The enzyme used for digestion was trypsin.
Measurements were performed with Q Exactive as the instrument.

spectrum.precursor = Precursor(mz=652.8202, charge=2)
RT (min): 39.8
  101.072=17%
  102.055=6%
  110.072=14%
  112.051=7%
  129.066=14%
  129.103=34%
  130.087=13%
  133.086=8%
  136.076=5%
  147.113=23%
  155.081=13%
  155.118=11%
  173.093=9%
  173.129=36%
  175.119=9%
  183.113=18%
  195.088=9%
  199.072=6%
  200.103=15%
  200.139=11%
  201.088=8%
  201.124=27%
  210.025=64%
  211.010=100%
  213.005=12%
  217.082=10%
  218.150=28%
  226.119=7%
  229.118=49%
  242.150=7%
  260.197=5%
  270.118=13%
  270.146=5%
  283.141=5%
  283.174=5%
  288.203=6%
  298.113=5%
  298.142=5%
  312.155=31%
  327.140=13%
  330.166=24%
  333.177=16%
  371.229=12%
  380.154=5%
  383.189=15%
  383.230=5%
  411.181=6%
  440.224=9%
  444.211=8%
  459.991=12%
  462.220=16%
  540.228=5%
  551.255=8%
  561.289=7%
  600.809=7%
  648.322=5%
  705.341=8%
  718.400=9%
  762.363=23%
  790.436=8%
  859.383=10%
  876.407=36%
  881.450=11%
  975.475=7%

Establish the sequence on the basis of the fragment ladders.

Precursor neutral mass is 1303.626 Da (m/z 652.8202, charge state 2+).

y-ion ladder, read starting at the C-terminus, from H2O plus a proton (19.018):
y1 147.113: +128.095 = K
y2 218.150: +71.037 = A
y3 333.177: +115.027 = D
y4 462.220: +129.043 = E
y5 561.289: +99.069 = V
y6 648.322: +87.033 = S
y7 705.341: +57.019 = G
y8 762.363: +57.022 = G
y9 876.407: +114.044 = N
y10 975.475: +99.068 = V
Subtract the last y ion from the whole peptide (MH+): 329.16 = an unresolved gap

b ladder as read from the N-terminus, with a proton (1.007) as the base:
b2 229.118: +228.111 = a gap that may be D + L/I, or E + V, or M + P (this step gives no order)
b3 330.166: +101.048 = T

The steps fix [228.111]TVNGGSVEDAK, where a mass stands for residues that they leave open.

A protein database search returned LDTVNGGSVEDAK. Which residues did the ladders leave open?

LD weighs 228.111, for the gap of 228.111.
Peptide mass: 1303.626 Da (calculated).

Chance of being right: 0.99
Peak identities: 102.055 is Imm-E, 129.103 is y1-18, 130.087 is y1-17, 147.113 is y1, 200.139 is y2-18, 201.124 is a2, 218.150 is y2, 229.118 is b2, 312.155 is b3-18, 330.166 is b3, 333.177 is y3, 444.211 is y4-18, 462.220 is y4, 561.289 is y5, 648.322 is y6, 705.341 is y7, 762.363 is y8, 859.383 is y9-17, 876.407 is y9, 975.475 is y10